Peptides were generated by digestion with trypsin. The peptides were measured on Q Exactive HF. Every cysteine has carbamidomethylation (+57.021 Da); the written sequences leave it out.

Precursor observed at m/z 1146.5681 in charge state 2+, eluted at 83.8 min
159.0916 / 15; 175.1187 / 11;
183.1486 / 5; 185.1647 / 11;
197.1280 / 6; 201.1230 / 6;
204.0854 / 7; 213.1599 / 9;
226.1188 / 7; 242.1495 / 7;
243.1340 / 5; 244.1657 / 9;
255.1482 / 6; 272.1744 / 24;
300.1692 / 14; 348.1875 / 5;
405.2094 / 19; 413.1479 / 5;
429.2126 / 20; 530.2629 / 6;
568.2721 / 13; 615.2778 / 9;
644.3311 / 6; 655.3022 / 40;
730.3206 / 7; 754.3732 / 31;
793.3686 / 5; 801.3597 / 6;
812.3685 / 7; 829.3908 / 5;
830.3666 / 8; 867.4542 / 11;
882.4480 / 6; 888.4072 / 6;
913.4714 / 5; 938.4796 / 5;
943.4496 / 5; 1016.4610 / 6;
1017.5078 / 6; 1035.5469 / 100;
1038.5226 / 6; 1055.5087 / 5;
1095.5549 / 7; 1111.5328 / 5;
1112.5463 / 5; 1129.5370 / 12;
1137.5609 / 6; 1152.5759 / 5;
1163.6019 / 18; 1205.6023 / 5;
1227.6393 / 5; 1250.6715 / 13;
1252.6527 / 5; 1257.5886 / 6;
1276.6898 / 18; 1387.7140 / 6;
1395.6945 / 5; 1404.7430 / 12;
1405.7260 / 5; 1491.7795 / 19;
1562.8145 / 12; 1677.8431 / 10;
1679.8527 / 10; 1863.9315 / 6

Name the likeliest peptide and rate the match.
WLEWDASQLQPAIVSYGGSGK
Confidence in the match: firm, 99%

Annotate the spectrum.
159.0916 = imm W | 185.1647 = IV-CO internal | 213.1599 = IV internal | 226.1188 = QP internal | 242.1495 = QL internal | 243.1340 = LE internal | 272.1744 = a2 | 300.1692 = b2 | 348.1875 = y4 | 405.2094 = y5 | 429.2126 = b3 | 568.2721 = y6 | 655.3022 = y7 | 730.3206 = b5 | 754.3732 = y8 | 801.3597 = b6 | 867.4542 = y9 | 1035.5469 = y11 | 1111.5328 = b9-H2O | 1129.5370 = b9 | 1137.5609 = parent-H2O 2+ | 1163.6019 = y12 | 1257.5886 = b10 | 1276.6898 = y13 | 1387.7140 = y14-NH3 | 1404.7430 = y14 | 1491.7795 = y15 | 1562.8145 = y16 | 1677.8431 = y17 | 1863.9315 = y18